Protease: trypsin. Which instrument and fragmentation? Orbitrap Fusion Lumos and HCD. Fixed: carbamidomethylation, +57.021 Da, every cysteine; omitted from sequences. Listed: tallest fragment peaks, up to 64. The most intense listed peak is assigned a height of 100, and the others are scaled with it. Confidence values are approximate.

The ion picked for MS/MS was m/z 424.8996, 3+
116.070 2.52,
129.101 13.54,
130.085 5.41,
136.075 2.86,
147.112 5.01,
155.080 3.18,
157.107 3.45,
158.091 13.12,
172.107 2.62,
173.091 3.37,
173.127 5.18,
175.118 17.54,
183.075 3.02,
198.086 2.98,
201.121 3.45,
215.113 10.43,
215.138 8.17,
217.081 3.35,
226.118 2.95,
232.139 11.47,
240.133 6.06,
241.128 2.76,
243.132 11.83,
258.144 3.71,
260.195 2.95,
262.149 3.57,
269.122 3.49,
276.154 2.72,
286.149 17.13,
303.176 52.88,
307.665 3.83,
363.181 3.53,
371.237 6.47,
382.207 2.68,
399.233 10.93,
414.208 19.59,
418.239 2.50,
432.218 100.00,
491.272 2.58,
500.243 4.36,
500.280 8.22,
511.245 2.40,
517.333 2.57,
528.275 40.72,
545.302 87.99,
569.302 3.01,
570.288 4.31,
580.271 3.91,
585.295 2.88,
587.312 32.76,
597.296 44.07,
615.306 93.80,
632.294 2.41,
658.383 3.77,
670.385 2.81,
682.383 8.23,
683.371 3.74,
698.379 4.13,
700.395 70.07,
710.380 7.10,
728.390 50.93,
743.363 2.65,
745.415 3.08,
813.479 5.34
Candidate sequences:
* REIESIIEAGR (prob. 99%)
Modifications: none; Monoisotopic mass: 1271.6834 Da; Measured neutral mass: 1271.677 Da
Ions assigned:
157.107 y1-H2O
158.091 y1-NH3
173.127 SI-CO internal
175.118 y1
201.121 SI internal
215.113 y2-NH3
215.138 EI-CO internal
217.081 ES internal
232.139 y2
243.132 EI internal
269.122 b2-NH3
286.149 b2
303.176 y3
371.237 a3
382.207 b3-NH3
399.233 b3
414.208 y4-H2O
432.218 y4
500.280 a4
511.245 b4-NH3
528.275 b4
545.302 y5
587.312 a5
597.296 b5-H2O
615.306 b5
658.383 y6
700.395 a6
710.380 b6-H2O
728.390 b6
745.415 y7